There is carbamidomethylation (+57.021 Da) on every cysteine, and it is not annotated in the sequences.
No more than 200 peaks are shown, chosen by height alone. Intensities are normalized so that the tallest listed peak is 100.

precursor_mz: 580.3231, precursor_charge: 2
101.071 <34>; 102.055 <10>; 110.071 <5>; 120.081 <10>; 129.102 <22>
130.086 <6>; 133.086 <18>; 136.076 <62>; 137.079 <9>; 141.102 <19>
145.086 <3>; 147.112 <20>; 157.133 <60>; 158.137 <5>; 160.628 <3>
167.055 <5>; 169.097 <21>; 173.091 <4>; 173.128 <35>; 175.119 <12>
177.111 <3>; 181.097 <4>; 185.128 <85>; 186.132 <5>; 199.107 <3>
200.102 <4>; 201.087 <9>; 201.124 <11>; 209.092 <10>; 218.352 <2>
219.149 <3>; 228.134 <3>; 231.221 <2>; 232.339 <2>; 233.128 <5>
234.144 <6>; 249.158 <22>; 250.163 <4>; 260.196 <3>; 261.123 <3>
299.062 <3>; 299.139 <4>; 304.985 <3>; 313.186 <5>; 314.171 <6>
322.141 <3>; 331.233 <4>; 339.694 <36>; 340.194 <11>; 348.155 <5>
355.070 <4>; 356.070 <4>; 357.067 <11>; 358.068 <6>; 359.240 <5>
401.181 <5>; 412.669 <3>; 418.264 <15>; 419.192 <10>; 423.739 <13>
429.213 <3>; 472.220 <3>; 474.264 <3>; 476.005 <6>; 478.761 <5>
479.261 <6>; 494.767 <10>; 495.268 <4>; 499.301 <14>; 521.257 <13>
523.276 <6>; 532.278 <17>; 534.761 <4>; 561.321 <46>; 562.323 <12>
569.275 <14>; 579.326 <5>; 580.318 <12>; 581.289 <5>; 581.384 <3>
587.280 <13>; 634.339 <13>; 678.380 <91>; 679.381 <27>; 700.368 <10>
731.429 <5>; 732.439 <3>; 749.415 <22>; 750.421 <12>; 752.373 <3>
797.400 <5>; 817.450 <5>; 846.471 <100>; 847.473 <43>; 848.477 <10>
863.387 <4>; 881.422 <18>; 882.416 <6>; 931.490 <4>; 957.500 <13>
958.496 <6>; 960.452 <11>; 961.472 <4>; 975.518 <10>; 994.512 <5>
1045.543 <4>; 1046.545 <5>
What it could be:
1) LAQ[+0.9840]PAPYSAIK (prob. 0.99)
Elemental formula: C54H86N12O16; Error: +2.7 ppm; Neutral mass: 1158.632 Da; Order not fixed by the main ion series: P6-Y7
Identified fragments: 129.102 (y1-H2O), 130.086 (y1-NH3), 136.076 (imm Y), 137.079 (imm Y iso1), 141.102 (int. PA-CO), 147.112 (y1), 157.133 (a2), 158.137 (a2 iso1), 169.097 (int. PA), 173.091 (int. AQ[+0.9840]-CO), 185.128 (b2), 186.132 (b2 iso1), 201.087 (int. AQ[+0.9840]), 233.128 (int. PY-CO), 260.196 (y2), 261.123 (int. PY), 314.171 (b3), 322.141 (int. YSA), 331.233 (y3), 339.694 (y6^2), 340.194 (y6^2 iso1), 348.155 (int. PYS), 418.264 (y4), 419.192 (int. APYS), 423.739 (y8^2), 429.213 (int. PAPY), 532.278 (int. PYSAI), 580.318 (p^2), 587.280 (int. PAPYSA), 678.380 (y6), 679.381 (y6 iso1), 749.415 (y7), 750.421 (y7 iso1), 846.471 (y8), 847.473 (y8 iso1), 848.477 (y8 iso2), 957.500 (y9-H2O), 958.496 (y9-H2O iso1), 975.518 (y9), 1046.545 (y10)

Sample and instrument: The sample was obtained from Homo sapiens. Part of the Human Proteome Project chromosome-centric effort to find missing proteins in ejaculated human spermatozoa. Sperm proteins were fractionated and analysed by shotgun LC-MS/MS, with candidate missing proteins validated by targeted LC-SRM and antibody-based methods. Sample details: material: ejaculated spermatozoa. Protease: trypsin. Which fragmentation method? HCD.